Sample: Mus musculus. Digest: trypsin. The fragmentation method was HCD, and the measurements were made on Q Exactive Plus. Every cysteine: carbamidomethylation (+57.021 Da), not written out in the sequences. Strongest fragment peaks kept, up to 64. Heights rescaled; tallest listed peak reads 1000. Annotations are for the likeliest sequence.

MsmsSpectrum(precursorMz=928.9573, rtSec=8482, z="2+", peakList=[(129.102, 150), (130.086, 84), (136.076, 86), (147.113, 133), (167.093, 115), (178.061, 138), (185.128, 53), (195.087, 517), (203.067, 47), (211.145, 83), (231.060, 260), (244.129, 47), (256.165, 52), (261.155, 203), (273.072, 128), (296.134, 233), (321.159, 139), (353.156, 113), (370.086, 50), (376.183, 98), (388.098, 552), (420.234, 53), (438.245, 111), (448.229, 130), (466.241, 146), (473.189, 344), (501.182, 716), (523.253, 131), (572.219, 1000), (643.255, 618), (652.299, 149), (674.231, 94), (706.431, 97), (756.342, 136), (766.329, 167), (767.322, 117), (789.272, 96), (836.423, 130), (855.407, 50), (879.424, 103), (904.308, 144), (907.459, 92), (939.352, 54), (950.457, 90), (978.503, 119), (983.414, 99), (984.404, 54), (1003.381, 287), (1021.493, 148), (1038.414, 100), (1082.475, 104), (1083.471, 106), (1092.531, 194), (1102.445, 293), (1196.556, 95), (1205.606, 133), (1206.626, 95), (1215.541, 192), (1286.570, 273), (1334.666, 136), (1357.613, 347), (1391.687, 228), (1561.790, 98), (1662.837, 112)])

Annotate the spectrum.
  147.113 y1
  261.155 y2
  376.183 y3
  766.329 y6
  879.424 y7
  950.457 y8
  1021.493 y9
  1092.531 y10
  1391.687 y13
  1561.790 y15
  1662.837 y16
  195.087 b2
  296.134 b3
  353.156 b4
  466.241 b5
  523.253 b6
  652.299 b7
  836.423 b9
  907.459 b10
  978.503 b11
  1334.666 b14
  129.102 y1-H2O
  130.086 y1-NH3
  244.129 y2-NH3
  448.229 b5-H2O
  167.093 a2
  438.245 a5
  256.165 internal-LAA

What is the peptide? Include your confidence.
GHTGIGELAAALNEFDNK
Assignment confidence: confident

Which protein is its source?
Catenin alpha-2 (Ctnna2, Q61301), residues 269 to 286.

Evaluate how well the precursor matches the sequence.
Computed m/z 928.9605, giving -3.4 ppm error.